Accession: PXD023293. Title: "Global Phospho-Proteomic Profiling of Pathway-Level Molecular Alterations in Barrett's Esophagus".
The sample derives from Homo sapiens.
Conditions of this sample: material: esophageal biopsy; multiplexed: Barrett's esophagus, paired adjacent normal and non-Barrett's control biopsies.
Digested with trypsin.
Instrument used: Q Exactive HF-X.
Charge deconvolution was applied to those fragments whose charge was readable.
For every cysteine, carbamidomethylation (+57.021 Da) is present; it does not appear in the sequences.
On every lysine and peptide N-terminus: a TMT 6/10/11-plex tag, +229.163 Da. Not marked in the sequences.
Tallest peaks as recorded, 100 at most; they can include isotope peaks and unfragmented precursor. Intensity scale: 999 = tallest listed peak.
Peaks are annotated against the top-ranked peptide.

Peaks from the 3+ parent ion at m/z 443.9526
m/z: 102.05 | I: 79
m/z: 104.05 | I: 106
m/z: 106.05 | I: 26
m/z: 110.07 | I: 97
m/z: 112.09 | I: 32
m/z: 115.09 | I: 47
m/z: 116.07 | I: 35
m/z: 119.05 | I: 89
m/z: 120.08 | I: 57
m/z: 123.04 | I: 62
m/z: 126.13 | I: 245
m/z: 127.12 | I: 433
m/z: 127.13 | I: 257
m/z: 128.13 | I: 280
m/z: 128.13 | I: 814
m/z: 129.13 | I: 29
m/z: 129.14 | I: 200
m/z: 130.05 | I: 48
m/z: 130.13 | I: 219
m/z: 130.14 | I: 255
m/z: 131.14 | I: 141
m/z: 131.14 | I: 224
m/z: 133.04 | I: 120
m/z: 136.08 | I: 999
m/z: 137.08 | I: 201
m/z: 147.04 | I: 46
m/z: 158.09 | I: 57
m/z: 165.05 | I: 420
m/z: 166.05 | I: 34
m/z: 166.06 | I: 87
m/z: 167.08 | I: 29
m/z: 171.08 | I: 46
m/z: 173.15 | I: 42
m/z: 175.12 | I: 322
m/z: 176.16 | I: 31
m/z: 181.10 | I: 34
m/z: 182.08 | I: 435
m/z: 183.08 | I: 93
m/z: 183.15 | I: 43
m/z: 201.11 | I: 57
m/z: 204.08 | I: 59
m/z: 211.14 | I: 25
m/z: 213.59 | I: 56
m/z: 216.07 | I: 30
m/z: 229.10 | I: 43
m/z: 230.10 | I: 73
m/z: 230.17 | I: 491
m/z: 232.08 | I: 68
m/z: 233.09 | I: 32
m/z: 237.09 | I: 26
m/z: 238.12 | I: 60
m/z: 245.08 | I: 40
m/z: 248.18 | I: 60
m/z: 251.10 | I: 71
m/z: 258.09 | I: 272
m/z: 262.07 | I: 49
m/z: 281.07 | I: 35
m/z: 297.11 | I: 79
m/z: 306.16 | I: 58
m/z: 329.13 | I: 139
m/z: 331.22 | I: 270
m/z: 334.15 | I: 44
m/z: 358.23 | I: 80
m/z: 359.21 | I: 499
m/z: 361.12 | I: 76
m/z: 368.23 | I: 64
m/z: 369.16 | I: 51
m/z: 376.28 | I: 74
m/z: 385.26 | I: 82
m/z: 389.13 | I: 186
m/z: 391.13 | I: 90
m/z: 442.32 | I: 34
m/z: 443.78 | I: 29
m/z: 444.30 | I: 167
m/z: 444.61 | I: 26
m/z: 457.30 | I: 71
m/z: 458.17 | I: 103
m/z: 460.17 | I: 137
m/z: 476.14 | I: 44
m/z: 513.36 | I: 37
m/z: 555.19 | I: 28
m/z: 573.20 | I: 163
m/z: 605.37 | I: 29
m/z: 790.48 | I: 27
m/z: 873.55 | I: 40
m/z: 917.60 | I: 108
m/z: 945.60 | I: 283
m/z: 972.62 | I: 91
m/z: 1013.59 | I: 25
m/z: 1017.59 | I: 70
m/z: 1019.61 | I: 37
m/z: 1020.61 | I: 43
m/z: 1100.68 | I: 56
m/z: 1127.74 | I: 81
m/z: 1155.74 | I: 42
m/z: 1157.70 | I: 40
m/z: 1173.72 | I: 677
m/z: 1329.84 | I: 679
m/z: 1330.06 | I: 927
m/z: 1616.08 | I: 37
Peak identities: y1 +R 175.12, y3 +PL 385.26, y5 +MK 873.55, y6 +V 972.62, b1 +Q 358.23, b2 +V 457.30, b4 +MK 945.60, b6 +PL 1155.74, y1-NH3 158.09, y3-NH3 368.23, a4 917.60, a6 1127.74, precursor 1329.84, Imm-M 104.05, Imm-R-NH3 112.09, whole tag 230.17, reporter ion 126.13, reporter ion 127.12, reporter ion 127.13, reporter ion 128.13, reporter ion 128.13, reporter ion 129.13, reporter ion 129.14, reporter ion 130.13, reporter ion 130.14, reporter ion 131.14, reporter ion 131.14
ID: QVMKPLR
Confidence in the match: 0.90
Calculated monoisotopic mass: 1328.8368 Da
Explained intensity: 40%
Backbone bonds with an ion: 4 of 6
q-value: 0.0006
Protein match: RalA-binding protein 1 (RALBP1, Q15311)
Observed mass: 1328.836 Da
Stretches of unproven order: M3-K4, P5-L6